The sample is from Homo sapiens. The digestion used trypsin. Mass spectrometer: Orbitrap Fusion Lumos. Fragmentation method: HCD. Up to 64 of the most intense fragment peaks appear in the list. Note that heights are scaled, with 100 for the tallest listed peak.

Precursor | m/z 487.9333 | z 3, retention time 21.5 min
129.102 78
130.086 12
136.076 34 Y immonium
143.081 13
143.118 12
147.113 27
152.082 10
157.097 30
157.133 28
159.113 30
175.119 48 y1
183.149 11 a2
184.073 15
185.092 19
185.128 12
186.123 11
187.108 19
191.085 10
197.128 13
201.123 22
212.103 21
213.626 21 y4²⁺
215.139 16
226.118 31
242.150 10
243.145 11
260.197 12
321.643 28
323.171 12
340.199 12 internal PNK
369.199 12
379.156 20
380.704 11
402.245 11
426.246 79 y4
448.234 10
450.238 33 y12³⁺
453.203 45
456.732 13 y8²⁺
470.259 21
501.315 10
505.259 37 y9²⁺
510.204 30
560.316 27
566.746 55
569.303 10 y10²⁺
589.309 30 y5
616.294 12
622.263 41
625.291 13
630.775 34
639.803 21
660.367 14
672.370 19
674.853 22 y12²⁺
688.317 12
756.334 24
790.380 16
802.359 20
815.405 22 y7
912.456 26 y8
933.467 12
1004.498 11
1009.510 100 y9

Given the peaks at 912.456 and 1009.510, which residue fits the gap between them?
The gap is 97.054, which matches proline (P), residue mass 97.053.

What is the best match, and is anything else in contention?
  IPNKPPPEYPGPR: 99%